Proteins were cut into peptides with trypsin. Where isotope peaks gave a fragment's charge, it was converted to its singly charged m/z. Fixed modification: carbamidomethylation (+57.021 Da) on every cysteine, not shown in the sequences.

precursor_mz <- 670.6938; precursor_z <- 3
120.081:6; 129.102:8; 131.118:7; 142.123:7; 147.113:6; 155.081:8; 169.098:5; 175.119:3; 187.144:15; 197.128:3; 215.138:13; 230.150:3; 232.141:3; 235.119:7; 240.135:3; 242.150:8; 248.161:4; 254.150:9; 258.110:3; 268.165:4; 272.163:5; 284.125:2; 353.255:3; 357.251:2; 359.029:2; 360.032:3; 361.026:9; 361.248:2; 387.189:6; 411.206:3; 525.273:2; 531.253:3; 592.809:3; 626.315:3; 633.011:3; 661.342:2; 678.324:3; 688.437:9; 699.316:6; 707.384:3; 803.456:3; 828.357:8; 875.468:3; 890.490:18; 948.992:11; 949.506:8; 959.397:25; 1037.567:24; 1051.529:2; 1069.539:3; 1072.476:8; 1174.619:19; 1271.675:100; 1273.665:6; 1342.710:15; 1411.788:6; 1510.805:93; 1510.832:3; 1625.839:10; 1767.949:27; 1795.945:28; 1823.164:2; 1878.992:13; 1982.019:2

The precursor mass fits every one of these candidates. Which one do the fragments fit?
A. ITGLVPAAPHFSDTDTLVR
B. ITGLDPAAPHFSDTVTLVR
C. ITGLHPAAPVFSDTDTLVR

It is B, ITGLDPAAPHFSDTVTLVR. Matched b and y ion counts: 6 for A, 15 for B and 6 for C.

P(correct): 0.99
Peak annotations: 120.08 = imm. F; 169.10 = internal PA; 175.12 = y1; 187.14 = a2; 197.13 = b2-H2O; 215.14 = b2; 235.12 = internal PH; 240.14 = internal PAA; 254.15 = b3-H2O; 272.16 = b3; 284.13 = internal DPA; 387.19 = internal TGLD; 688.44 = y6; 707.38 = y13 2+; 803.46 = y7; 890.49 = y8; 948.99 = y18 2+; 1037.57 = y9; 1174.62 = y10; 1271.68 = y11; 1342.71 = y12; 1510.81 = y14; 1625.84 = y15; 1795.95 = y17; 1878.99 = y18-H2O